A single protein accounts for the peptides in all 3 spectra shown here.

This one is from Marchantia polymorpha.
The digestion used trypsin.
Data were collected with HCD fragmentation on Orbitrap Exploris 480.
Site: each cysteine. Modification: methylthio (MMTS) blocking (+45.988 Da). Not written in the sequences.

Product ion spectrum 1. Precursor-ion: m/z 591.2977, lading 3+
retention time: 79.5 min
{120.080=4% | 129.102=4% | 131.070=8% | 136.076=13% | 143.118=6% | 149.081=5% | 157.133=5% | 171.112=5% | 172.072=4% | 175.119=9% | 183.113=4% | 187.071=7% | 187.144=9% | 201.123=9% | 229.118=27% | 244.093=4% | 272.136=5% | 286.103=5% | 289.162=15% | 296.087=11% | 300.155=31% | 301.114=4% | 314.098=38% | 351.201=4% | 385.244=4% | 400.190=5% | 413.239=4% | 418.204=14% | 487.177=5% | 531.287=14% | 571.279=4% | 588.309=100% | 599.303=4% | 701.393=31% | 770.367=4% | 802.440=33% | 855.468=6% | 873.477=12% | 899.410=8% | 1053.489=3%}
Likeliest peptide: LDALGEGNEATIGLENR
How sure: 0.99
Marked peaks: 143.118 = int. LG-CO | 171.112 = int. LG | 172.072 = int. GN | 175.119 = y1 | 187.071 = int. DA | 201.123 = a2 | 229.118 = b2 | 244.093 = int. NE | 272.136 = y2-NH3 | 289.162 = y2 | 300.155 = b3 | 301.114 = int. EGN | 351.201 = y6 2+ | 385.244 = a4 | 400.190 = y3-H2O | 413.239 = b4 | 418.204 = y3 | 531.287 = y4 | 571.279 = y5-NH3 | 588.309 = y5 | 599.303 = b6 | 701.393 = y6 | 770.367 = b8 | 802.440 = y7 | 855.468 = y8-H2O | 873.477 = y8 | 899.410 = b9 | 1053.489 = b11-H2O

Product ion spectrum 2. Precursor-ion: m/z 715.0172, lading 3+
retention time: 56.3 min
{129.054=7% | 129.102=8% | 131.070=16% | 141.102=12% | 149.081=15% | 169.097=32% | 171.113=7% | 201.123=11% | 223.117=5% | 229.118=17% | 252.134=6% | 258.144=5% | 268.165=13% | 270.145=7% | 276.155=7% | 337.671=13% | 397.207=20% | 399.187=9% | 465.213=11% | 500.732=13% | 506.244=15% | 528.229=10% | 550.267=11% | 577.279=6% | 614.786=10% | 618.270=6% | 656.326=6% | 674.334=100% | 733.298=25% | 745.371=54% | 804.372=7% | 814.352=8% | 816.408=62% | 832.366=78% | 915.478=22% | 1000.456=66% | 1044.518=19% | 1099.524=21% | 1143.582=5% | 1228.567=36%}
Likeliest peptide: KDTSGEDVPAVEVAAPATEEK
How sure: 0.99
Marked peaks: 129.102 = y1-H2O | 141.102 = int. PA-CO | 169.097 = int. PA | 171.113 = int. AV | 201.123 = int. VE-CO | 229.118 = int. VE | 252.134 = int. PAT-H2O | 258.144 = y2-H2O | 268.165 = int. VPA | 270.145 = int. PAT | 276.155 = y2 | 337.671 = y6 2+ | 397.207 = int. PAVE | 399.187 = int. PATE | 465.213 = b9 2+ | 500.732 = b10 2+ | 506.244 = y4 | 528.229 = int. PATEE | 550.267 = b11 2+ | 577.279 = y5 | 614.786 = b12 2+ | 618.270 = b6 | 656.326 = y6-H2O | 674.334 = y6 | 733.298 = b7 | 745.371 = y7 | 804.372 = a8 | 814.352 = b8-H2O | 816.408 = y8 | 832.366 = b8 | 915.478 = y9 | 1000.456 = b10 | 1044.518 = y10 | 1099.524 = b11 | 1143.582 = y11 | 1228.567 = b12

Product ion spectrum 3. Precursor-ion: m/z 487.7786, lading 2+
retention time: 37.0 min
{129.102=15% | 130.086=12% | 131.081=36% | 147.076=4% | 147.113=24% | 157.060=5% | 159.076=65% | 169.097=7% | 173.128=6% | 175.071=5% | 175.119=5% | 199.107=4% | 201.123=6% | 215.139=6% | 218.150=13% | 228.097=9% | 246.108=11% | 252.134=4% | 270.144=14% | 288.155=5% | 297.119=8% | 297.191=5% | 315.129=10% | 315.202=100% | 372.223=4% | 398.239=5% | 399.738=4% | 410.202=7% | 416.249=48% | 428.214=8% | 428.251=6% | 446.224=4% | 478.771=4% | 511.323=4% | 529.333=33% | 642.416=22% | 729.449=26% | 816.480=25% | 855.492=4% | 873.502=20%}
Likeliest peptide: TGSSLITPAK
How sure: 0.99
Marked peaks: 129.102 = y1-H2O | 130.086 = y1-NH3 | 131.081 = a2 | 147.076 = int. SS-CO | 147.113 = y1 | 157.060 = int. SS-H2O | 159.076 = b2 | 169.097 = int. PA | 175.071 = int. SS | 199.107 = int. TP | 201.123 = y2-NH3 | 215.139 = int. IT | 218.150 = y2 | 228.097 = b3-H2O | 246.108 = b3 | 252.134 = int. TPA-H2O | 270.144 = int. TPA | 288.155 = int. SSL | 297.191 = y3-H2O | 315.129 = b4-H2O | 315.202 = y3 | 398.239 = y4-H2O | 399.738 = y8-H2O 2+ | 416.249 = y4 | 428.214 = b5-H2O | 428.251 = y9-H2O 2+ | 446.224 = b5 | 478.771 = precursor-H2O 2+ | 511.323 = y5-H2O | 529.333 = y5 | 642.416 = y6 | 729.449 = y7 | 816.480 = y8 | 855.492 = y9-H2O | 873.502 = y9

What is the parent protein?
Nop domain-containing protein (AXG93_3105s1200, A0A176WKQ4).

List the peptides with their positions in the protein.
LDALGEGNEATIGLENR (468-484), TGSSLITPAK (522-531), KDTSGEDVPAVEVAAPATEEK (580-600).

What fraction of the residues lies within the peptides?
The covered part amounts to 48 of 634 residues (8%).